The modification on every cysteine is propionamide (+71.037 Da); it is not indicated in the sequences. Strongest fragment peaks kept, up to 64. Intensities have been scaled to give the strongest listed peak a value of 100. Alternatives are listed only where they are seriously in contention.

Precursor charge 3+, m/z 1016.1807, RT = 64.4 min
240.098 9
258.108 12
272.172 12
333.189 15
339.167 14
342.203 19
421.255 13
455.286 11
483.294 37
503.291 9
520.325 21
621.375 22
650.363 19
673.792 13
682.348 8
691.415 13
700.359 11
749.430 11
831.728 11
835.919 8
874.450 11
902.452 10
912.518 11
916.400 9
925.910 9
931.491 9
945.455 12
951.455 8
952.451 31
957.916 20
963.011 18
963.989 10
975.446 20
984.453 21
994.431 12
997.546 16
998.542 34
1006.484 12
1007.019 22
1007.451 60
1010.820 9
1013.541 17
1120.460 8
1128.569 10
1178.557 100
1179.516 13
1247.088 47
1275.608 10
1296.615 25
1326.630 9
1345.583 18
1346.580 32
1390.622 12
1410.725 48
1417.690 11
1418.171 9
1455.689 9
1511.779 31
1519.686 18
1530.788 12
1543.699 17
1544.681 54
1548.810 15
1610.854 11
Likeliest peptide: LVEIVHPSQEEDRHSNASQSLCEIVR
Est. probability: 60%
Measured neutral mass: 3045.520 Da
Fragment ions:
  342.203 b3+
  455.286 b4+
  691.415 b6+
  835.919 y14++
  945.455 y24+++
  1006.484 b18-NH3++
  1178.557 y20++
  1247.088 y21++
  1296.615 y22++
  1417.690 y24++

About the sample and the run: The biological material was derived from Homo sapiens. The sample: material: anti-Flag immunoprecipitate from whole-cell lysate; extract: Flag affinity pull-down, SDS-PAGE gel bands. Proteins were proteolysed with trypsin. Mass spectrometer Q Exactive HF, fragmentation HCD.